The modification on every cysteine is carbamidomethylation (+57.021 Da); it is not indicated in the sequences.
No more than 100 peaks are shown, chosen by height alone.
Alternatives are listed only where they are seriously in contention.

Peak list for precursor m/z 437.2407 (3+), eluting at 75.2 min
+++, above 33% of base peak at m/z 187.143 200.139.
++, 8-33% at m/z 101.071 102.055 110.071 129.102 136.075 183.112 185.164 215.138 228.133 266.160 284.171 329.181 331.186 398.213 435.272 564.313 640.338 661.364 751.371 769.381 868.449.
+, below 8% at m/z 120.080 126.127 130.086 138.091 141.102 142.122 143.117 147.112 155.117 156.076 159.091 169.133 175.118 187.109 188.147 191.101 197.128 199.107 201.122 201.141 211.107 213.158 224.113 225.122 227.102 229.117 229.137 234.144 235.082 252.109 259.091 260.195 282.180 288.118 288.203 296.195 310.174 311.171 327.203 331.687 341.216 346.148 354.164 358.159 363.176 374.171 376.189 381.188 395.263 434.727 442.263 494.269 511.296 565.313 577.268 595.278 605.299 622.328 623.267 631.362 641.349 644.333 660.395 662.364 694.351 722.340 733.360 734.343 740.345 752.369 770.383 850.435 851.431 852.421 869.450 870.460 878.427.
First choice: TLNLVEELNHK
Certainty: very high, 99%
Lower-ranked matches: none
Modified residues: none
Elemental formula: C57H96N16O19
Monoisotopic mass: 1308.7038 Da
Mass error: -2.7 ppm
Backbone bonds with an ion: 9 of 10
Protein match: Dynamin N-terminal domain-containing protein (MEDL_31692, A0A8S3SIR4)
Location: 194-204
Organism: Mytilus edulis
Observed mass: 1308.700 Da
Residues whose order the peaks leave open: T1-L2
Peak assignments: y1 147.11, y2 284.17, y3 398.21, y4 511.30, y5 640.34, y6 769.38, y7 868.45, y7^2 434.73, b2 215.14, b3 329.18, b4 442.26, y1-H2O 129.10, y1-NH3 130.09, y2-H2O 266.16, y3-NH3 381.19, y4-NH3 494.27, y5-H2O 622.33, y6-H2O 751.37, y6-H2O^2 376.19, y7-H2O 850.44, y7-NH3 851.43, b2-H2O 197.13, b3-H2O 311.17, a2 187.14, int. LV-CO 185.16, int. LN-CO 200.14, int. VE-CO 201.12, int. VE-H2O 211.11, int. LV 213.16, int. NH-CO 224.11, int. LN 228.13, int. VE 229.12, int. NH 252.11, int. EE 259.09, int. NLV 327.20, int. LNL 341.22, int. VEE 358.16, immonium E 102.06, immonium H 110.07, a2 13C 188.15, int. LN-CO 13C 201.14, int. LN 13C 229.14, y6-H2O 13C 752.37, y6 13C 770.38, y7 13C 869.45, y7 13C2 870.46

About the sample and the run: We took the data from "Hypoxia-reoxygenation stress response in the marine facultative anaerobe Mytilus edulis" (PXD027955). The sample was prepared from Mytilus edulis. Recorded for this sample: material: digestive gland mitochondria; extract: phosphoprotein enrichment; treatment: normoxic control. Proteolysis: trypsin. What were the spectra measured on? Q Exactive.